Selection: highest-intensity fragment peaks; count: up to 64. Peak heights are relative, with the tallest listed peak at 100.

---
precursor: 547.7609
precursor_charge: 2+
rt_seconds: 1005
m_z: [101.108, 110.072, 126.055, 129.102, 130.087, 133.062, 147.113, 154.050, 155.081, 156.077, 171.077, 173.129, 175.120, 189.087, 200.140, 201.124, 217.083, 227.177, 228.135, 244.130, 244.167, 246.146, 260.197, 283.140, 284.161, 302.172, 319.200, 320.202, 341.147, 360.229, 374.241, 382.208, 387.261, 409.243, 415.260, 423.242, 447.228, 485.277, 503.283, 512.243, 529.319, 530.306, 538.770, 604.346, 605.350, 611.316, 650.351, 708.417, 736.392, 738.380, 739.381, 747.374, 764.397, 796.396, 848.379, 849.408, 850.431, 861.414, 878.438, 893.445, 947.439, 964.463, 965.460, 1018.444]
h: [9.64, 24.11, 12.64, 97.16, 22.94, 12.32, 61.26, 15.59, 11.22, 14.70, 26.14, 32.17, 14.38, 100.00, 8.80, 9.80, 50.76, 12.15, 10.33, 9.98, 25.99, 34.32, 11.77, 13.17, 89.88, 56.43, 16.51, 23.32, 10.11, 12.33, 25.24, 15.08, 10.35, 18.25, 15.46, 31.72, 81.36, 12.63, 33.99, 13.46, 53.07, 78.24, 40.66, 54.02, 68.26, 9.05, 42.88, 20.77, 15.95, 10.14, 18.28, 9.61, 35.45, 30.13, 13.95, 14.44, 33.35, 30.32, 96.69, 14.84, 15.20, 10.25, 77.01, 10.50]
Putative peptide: SENNFENLK, 99%
Modifications: none; Molecular formula: C46H71N13O18; Matched intensity: 34%; Cleavages seen: 7 of 8; Neutral mass: 1093.507 Da
Peak assignments:
- imm. K, 101.108
- y1-H2O, 129.102
- y1-NH3, 130.087
- y1, 147.113
- a2, 189.087
- b2, 217.083
- y2, 260.197
- y3, 374.241
- y4-H2O, 485.277
- y4, 503.283
- y5, 650.351
- y6-NH3, 747.374
- y6, 764.397
- y7-NH3, 861.414
- y7, 878.438

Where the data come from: The study covers Nitratidesulfovibrio vulgaris str. Hildenborough and Methanococcus maripaludis S2. Sample conditions: treatment: monoculture; material: whole cells; medium: CCMA medium, anaerobic, 37 °C; time: stationary phase. The peptides result from digestion with trypsin. MS2 spectra: HCD, acquired on Orbitrap Exploris 480.